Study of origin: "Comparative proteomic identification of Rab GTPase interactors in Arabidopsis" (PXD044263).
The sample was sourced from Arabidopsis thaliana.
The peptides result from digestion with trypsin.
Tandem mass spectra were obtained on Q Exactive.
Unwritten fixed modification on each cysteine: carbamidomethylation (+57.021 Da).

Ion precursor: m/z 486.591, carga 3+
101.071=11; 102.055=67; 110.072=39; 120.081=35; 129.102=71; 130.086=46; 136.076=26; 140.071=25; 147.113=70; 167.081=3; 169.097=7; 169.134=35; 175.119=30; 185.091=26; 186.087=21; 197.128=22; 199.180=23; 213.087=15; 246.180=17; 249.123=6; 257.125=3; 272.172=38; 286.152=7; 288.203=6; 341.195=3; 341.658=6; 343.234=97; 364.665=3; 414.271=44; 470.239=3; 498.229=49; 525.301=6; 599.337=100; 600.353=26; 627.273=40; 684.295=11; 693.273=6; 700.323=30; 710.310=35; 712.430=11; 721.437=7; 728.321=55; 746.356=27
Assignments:
imm(Q)	101.071
a1	102.055
y1-H2O	129.102
y1-NH3	130.086
y1	147.113
AP internal	169.097
PV-CO internal	169.134
GQ internal	186.087
PV internal	197.128
b2-H2O	213.087
y2	246.180
GQA internal	257.125
ER internal	286.152
y3	343.234
b6-H2O^2+	364.665
y4	414.271
b4-H2O	498.229
y5-NH3	525.301
b5-H2O	627.273
y7	712.430
b6-H2O	728.321
Likeliest peptide: ETERETLGQAPVK
Probability correct: 90%
Competing matches: -
PTMs: none
Monoisotopic mass: 1456.7522 Da
Cleavages seen: 5 of 12
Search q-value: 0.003
Protein: Post-GPI attachment to proteins factor 3 (At1g16560, Q9FX73)
Protein positions: 89-101
Organism: Arabidopsis thaliana
Observed mass: 1456.751 Da
Order taken from the database: E1-T6, L7-Q9